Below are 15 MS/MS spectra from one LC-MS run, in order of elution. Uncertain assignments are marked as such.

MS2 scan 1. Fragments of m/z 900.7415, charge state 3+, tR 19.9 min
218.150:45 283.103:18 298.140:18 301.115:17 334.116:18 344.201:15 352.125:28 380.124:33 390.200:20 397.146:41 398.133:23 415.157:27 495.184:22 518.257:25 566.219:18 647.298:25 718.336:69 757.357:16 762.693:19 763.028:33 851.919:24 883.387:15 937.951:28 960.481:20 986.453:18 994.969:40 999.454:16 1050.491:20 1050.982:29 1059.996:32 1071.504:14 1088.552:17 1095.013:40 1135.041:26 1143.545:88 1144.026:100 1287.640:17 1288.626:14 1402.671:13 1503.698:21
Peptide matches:
1) EGNNPAENGDAKTDQAQK(gg)AEGAGDAK: 99%
Elemental formula: C106H170N36O47; Error: +0.3 ppm; Bonds covered: 16 of 25; Protein: Non-histone chromosomal protein HMG-17 (HMGN2, P05204); Precursor neutral mass: 2699.203 Da
What each peak is:
* 218.150 = y2
* 390.200 = y4
* 518.257 = y6
* 647.298 = y7
* 718.336 = y8
* 960.481 = y9
* 1088.552 = y10
* 1287.640 = y12
* 1402.671 = y13
* 1503.698 = y14
* 851.919 = y16++
* 937.951 = y18++
* 994.969 = y19++
* 1095.013 = y21++
* 1143.545 = y22++
* 301.115 = b3
* 415.157 = b4
* 1071.504 = y10-NH3
* 986.453 = y19-NH3++
* 1050.491 = y20-H2O++
* 1050.982 = y20-NH3++
* 1135.041 = y22-NH3++
* 283.103 = b3-H2O
* 397.146 = b4-H2O
* 398.133 = b4-NH3
* 495.184 = b5-NH3
* 566.219 = b6-NH3
* 298.140 = internal PAE

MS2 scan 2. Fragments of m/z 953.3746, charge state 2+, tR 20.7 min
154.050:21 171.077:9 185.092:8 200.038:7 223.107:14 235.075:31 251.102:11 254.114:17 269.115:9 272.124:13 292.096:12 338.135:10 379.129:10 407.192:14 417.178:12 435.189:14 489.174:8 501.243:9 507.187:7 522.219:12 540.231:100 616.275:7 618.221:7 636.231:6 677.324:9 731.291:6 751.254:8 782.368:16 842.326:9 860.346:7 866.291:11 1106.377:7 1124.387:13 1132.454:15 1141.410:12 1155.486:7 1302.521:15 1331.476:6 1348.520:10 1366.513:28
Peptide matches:
1) SM(ox)GSQEDDSGNK(gg)PSSYS: 99%
Elemental formula: C73H112N22O36S; Error: +0.8 ppm; Bonds covered: 10 of 16; Protein: COP9 signalosome complex subunit 3 (COPS3, Q9UNS2); Precursor neutral mass: 1904.735 Da
What each peak is:
* 269.115 = y2
* 540.231 = y5
* 782.368 = y6
* 1155.486 = y10
* 235.075 = b2
* 292.096 = b3
* 379.129 = b4
* 507.187 = b5
* 636.231 = b6
* 751.254 = b7
* 866.291 = b8
* 1124.387 = b11
* 1366.513 = b12
* 251.102 = y2-H2O
* 338.135 = y3-H2O
* 522.219 = y5-H2O
* 171.077 = b2-CH4SO
* 489.174 = b5-H2O
* 618.221 = b6-H2O
* 1106.377 = b11-H2O
* 1302.521 = b12-CH4SO
* 1348.520 = b12-H2O
* 185.092 = internal PS
* 254.114 = internal PSS-H2O
* 272.124 = internal PSS
* 435.189 = internal PSSY
* 501.243 = internal SGNK(gg)

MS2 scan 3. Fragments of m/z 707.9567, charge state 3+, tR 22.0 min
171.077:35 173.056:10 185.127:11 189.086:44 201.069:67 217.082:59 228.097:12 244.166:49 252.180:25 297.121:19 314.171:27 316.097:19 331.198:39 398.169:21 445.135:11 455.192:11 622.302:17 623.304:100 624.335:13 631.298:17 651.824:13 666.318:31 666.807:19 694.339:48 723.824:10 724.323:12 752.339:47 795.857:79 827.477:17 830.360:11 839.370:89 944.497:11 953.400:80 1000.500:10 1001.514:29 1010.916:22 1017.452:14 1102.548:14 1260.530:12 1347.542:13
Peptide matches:
1) TDC[+125.0477]SSGDASRPSSDNADSPK: 90%
Protein: Rho guanine nucleotide exchange factor 12 (ARHGEF12, Q9NZN5); Precursor neutral mass: 2120.848 Da
What each peak is:
* 244.166 = y2
* 331.198 = y3
* 631.298 = y6
* 1017.452 = y10
* 666.318 = y13++
* 723.824 = y14++
* 752.339 = y15++
* 795.857 = y16++
* 839.370 = y17++
* 953.400 = y18++
* 1010.916 = y19++
* 217.082 = b2
* 445.135 = b3
* 314.171 = y3-NH3
* 830.360 = y17-H2O++
* 189.086 = a2
* 173.056 = internal GD
* 316.097 = internal C[+125.0477]S
* 724.323 = y14++ iso1

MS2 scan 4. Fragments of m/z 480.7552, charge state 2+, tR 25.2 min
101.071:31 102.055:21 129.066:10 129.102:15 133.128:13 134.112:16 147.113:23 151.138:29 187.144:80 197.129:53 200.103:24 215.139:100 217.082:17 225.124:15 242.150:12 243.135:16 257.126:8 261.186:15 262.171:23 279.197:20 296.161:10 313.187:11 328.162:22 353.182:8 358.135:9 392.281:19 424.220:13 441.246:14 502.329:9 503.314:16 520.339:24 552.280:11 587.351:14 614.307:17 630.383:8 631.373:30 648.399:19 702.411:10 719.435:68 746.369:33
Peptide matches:
1) TLNQDIEK: 85%
Elemental formula: C40H69N11O16; Error: +3.6 ppm; Bonds covered: 2 of 7; Protein: ATM interactor (ATMIN, O43313); Precursor neutral mass: 959.496 Da
What each peak is:
* 147.113 = y1
* 746.369 = y6
* 215.139 = b2
* 129.102 = y1-H2O
* 614.307 = y5-H2O
* 197.129 = b2-H2O
* 187.144 = a2
* 358.135 = internal NQD
* 101.071 = immonium Q
* 102.055 = immonium E

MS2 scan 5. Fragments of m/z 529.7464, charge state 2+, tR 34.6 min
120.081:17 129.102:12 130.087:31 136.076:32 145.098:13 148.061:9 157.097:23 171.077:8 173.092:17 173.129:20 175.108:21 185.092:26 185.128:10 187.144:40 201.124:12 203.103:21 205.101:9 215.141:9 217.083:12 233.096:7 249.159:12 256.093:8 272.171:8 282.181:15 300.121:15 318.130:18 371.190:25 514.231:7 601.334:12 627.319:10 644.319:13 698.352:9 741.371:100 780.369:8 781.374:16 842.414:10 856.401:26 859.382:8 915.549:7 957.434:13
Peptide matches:
1) TTDPC[+125.0477]LQR: 90%
Protein: Growth hormone-regulated TBC protein 1 (GRTP1, Q5TC63); Precursor neutral mass: 1057.478 Da
What each peak is:
* 644.319 = y4
* 741.371 = y5
* 371.190 = y5++
* 856.401 = y6
* 203.103 = b2
* 318.130 = b3
* 185.092 = b2-H2O
* 300.121 = b3-H2O
* 175.108 = a2
* 217.083 = internal TD

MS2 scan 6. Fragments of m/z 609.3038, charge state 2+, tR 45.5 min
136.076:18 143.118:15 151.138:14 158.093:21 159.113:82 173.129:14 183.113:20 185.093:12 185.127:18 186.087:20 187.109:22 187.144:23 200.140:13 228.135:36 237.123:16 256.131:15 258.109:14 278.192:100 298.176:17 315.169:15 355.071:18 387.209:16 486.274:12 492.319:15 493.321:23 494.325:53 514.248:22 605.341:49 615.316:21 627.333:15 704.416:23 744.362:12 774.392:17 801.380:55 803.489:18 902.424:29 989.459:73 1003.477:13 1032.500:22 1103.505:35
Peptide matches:
1) NADLC[+125.0477]IASGTK: 40%
Precursor neutral mass: 1216.593 Da
What each peak is:
* 1032.500 = y9
* 186.087 = b2
* 158.093 = a2

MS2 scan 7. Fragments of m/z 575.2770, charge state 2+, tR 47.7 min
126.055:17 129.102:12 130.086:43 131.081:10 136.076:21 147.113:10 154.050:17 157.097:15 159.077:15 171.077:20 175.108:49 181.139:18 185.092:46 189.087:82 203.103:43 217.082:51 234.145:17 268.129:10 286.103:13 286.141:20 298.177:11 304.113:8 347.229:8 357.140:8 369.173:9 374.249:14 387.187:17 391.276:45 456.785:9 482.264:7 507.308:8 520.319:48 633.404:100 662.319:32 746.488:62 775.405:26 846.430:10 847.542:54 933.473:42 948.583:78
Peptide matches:
1) SESALSC[+125.0477]LSK: 90%
Protein: ATP-dependent RNA helicase DDX24 (DDX24, Q9GZR7); Precursor neutral mass: 1148.539 Da
What each peak is:
* 147.113 = y1
* 234.145 = y2
* 347.229 = y3
* 662.319 = y5
* 775.405 = y6
* 933.473 = y8
* 217.082 = b2
* 304.113 = b3
* 129.102 = y1-H2O
* 130.086 = y1-NH3
* 286.103 = b3-H2O
* 357.140 = b4-H2O
* 189.087 = a2

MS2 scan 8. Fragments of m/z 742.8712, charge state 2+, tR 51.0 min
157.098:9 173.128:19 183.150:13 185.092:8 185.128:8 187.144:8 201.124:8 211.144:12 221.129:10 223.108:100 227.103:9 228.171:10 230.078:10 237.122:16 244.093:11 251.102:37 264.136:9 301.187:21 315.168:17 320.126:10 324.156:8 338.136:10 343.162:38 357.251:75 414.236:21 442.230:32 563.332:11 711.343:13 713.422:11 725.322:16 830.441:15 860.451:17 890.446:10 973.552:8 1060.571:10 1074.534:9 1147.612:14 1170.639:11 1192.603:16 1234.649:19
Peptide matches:
1) SYSSSLM(ox)DQIPIK: 99%
Elemental formula: C64H105N15O23S; Error: +3.4 ppm; Bonds covered: 7 of 12; Protein: Integrator complex subunit 2 (INTS2, Q9H0H0); Precursor neutral mass: 1483.728 Da
What each peak is:
* 357.251 = y3
* 713.422 = y6
* 860.451 = y7
* 973.552 = y8
* 1060.571 = y9
* 1147.612 = y10
* 1234.649 = y11
* 251.102 = b2
* 338.136 = b3
* 1170.639 = y11-CH4SO
* 320.126 = b3-H2O
* 223.108 = a2
* 173.128 = internal SL-CO
* 183.150 = internal IP-CO
* 201.124 = internal SL
* 211.144 = internal IP
* 244.093 = internal DQ

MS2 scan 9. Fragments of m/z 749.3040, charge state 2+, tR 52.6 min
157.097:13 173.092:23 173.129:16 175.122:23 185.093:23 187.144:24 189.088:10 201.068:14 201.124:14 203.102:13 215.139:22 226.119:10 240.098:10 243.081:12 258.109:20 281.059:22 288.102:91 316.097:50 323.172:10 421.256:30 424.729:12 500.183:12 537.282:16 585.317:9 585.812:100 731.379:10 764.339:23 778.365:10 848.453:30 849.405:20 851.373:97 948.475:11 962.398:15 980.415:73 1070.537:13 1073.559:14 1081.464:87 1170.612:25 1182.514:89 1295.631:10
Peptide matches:
1) SC[+125.0477]TTESC[+125.0477]DFVR: 90%
Protein: Carnitine O-palmitoyltransferase 1, liver isoform (CPT1A, P50416); Precursor neutral mass: 1496.593 Da
What each peak is:
* 175.122 = y1
* 421.256 = y3
* 764.339 = y5
* 851.373 = y6
* 980.415 = y7
* 1081.464 = y8
* 1182.514 = y9
* 316.097 = b2
* 962.398 = y7-H2O
* 500.183 = b4-H2O
* 288.102 = a2
* 185.093 = internal TT-H2O
* 203.102 = internal TT

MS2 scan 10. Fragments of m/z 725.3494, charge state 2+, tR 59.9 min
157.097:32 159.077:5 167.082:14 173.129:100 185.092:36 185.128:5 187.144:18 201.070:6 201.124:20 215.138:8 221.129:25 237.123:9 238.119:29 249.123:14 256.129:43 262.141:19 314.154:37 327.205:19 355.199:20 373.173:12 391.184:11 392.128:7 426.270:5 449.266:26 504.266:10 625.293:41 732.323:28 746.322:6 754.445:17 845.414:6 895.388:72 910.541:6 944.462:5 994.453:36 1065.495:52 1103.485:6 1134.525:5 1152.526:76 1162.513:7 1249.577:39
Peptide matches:
1) SLPSAVYC[+125.0477]IEDK: 90%
Protein: U4/U6.U5 tri-snRNP-associated protein 1 (SART1, O43290); Precursor neutral mass: 1448.684 Da
What each peak is:
* 262.141 = y2
* 391.184 = y3
* 504.266 = y4
* 732.323 = y5
* 895.388 = y6
* 994.453 = y7
* 1065.495 = y8
* 1152.526 = y9
* 1249.577 = y10
* 625.293 = y10++
* 201.124 = b2
* 373.173 = y3-H2O
* 1134.525 = y9-H2O
* 173.129 = a2
* 157.097 = internal PS-CO
* 159.077 = internal SA
* 167.082 = internal PS-H2O
* 185.092 = internal PS
* 238.119 = internal PSA-H2O
* 256.129 = internal PSA
* 355.199 = internal PSAV
* 392.128 = internal YC[+125.0477]
* 746.322 = internal PSAVYC[+125.0477]

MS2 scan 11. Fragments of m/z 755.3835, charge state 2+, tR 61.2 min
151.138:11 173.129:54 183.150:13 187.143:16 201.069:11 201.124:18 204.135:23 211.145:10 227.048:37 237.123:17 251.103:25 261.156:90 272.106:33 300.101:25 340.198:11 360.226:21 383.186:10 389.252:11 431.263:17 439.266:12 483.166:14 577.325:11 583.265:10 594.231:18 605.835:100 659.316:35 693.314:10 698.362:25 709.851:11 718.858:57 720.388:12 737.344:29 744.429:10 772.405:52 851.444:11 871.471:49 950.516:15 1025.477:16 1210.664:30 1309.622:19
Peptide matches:
1) C[+125.0477]APK[+114.0429]VLC[+125.0477]AVGGK: 90%
Protein: Kelch-like protein 28 (KLHL28, Q9NXS3); Precursor neutral mass: 1508.752 Da
What each peak is:
* 204.135 = y2
* 261.156 = y3
* 360.226 = y4
* 431.263 = y5
* 659.316 = y6
* 772.405 = y7
* 871.471 = y8
* 1210.664 = y10
* 605.835 = y10++
* 300.101 = b2
* 851.444 = b6
* 201.069 = a1
* 272.106 = a2
* 340.198 = internal PK[+114.0429]
* 439.266 = internal PK[+114.0429]V

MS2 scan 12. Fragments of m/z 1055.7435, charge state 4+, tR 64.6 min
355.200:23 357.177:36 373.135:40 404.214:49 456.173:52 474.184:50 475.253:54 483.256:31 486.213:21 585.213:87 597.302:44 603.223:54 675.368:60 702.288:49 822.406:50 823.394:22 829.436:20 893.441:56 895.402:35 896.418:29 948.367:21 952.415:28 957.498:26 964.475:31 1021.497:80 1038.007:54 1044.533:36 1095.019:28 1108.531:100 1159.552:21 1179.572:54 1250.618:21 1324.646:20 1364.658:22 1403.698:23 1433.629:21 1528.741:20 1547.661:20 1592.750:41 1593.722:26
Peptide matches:
1) (ac)-SQDTEVDMK(gg)EVELNELEPEKQPMNAASGAAM(ox)SLAGAEK: 75%
2) (ac)-SQDTEVDMKEVELNELEPEK(gg)QPMNAASGAAM(ox)SLAGAEK: 20%
Protein: Amino acid transporter heavy chain SLC3A2 (SLC3A2, P08195); Precursor neutral mass: 4218.945 Da
What each peak is, assuming the first:
* 404.214 = y4
* 475.253 = y5
* 675.368 = y7
* 822.406 = y8
* 893.441 = y9
* 964.475 = y10
* 1021.497 = y11
* 1108.531 = y12
* 1179.572 = y13
* 1250.618 = y14
* 1364.658 = y15
* 1592.750 = y17
* 1038.007 = y21++
* 373.135 = b3
* 474.184 = b4
* 603.223 = b5
* 702.288 = b6
* 948.367 = b8
* 1547.661 = b12
* 952.415 = b15++
* 957.498 = y11-CH4SO
* 1044.533 = y12-CH4SO
* 1528.741 = y17-CH4SO
* 456.173 = b4-H2O
* 585.213 = b5-H2O
* 355.200 = internal PEK
* 357.177 = internal ELN
* 483.256 = internal PEKQ

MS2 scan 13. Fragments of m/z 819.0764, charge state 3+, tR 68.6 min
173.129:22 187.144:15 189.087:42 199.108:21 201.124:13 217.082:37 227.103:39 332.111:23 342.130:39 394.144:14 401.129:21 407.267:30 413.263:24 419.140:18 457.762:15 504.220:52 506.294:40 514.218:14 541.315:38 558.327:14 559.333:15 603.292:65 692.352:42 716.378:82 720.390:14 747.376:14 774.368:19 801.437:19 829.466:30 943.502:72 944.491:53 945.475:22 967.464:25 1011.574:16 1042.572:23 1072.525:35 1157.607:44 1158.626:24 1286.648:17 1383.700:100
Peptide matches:
1) SEDSIK[+114.0429]GLQPEDVNLLVTC[+125.0477]R: 90%
Protein: Sodium/myo-inositol cotransporter (SLC5A3, P53794); Precursor neutral mass: 2454.207 Da
What each peak is:
* 504.220 = y3
* 603.292 = y4
* 716.378 = y5
* 829.466 = y6
* 943.502 = y7
* 1042.572 = y8
* 1157.607 = y9
* 1286.648 = y10
* 1383.700 = y11
* 692.352 = y11++
* 217.082 = b2
* 332.111 = b3
* 419.140 = b4
* 774.368 = b6
* 1072.525 = b9
* 747.376 = y12-H2O++
* 401.129 = b4-H2O
* 514.218 = b5-H2O
* 189.087 = a2
* 173.129 = internal SI-CO
* 199.108 = internal PE-CO
* 201.124 = internal SI
* 227.103 = internal PE
* 342.130 = internal PED

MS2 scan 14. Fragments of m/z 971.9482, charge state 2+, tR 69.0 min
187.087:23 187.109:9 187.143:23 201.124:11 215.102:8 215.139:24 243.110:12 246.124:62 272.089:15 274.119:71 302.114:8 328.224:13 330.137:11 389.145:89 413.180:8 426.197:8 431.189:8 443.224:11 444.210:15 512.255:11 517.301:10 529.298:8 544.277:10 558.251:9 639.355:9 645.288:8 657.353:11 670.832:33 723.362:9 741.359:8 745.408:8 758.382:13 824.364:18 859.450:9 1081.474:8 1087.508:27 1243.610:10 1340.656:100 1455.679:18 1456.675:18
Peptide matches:
1) SWDVDPGVC[+125.0477]NLDEQLK: 90%
Protein: Microtubule-associated protein 1S (MAP1S, Q66K74); Precursor neutral mass: 1941.882 Da
What each peak is:
* 517.301 = y4
* 745.408 = y6
* 859.450 = y7
* 1087.508 = y8
* 1243.610 = y10
* 1340.656 = y11
* 670.832 = y11++
* 1455.679 = y12
* 274.119 = b2
* 389.145 = b3
* 246.124 = a2
* 187.109 = internal DV-CO
* 215.102 = internal DV
* 302.114 = internal WD
* 1456.675 = y12 iso1

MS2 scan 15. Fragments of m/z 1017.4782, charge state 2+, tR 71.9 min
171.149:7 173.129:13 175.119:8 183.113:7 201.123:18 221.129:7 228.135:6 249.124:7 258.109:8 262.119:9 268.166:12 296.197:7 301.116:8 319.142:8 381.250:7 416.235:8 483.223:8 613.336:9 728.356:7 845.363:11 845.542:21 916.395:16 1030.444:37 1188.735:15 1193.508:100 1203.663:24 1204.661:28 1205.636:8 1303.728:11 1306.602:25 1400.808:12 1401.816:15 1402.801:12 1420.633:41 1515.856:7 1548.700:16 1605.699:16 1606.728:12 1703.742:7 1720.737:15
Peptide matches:
1) LSLDGQNIYNAC[+125.0477]C[+125.0477]TLR: 90%
Protein: Polypyrimidine tract-binding protein 1 (PTBP1, P26599); Precursor neutral mass: 2032.942 Da
What each peak is:
* 175.119 = y1
* 845.363 = y5
* 916.395 = y6
* 1030.444 = y7
* 1193.508 = y8
* 1306.602 = y9
* 1420.633 = y10
* 1548.700 = y11
* 1605.699 = y12
* 1720.737 = y13
* 201.123 = b2
* 728.356 = b7
* 183.113 = b2-H2O
* 296.197 = b3-H2O
* 173.129 = a2
* 228.135 = internal NI
* 301.116 = internal DGQ

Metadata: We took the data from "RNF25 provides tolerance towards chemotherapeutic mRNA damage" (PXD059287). Sampled organism(s): Homo sapiens. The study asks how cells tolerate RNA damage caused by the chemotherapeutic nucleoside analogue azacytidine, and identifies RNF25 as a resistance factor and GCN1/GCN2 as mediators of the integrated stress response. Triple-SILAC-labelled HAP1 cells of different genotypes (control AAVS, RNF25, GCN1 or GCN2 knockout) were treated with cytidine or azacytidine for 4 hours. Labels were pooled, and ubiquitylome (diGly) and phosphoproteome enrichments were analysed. Experimental condition: strain: HAP1; material: cells; dose: 5 µM; time: 4 hours; extract: diGly (ubiquitin remnant) peptide enrichment. Protein digestion was performed with trypsin. The spectra come from Q Exactive Plus, and fragmentation was by HCD.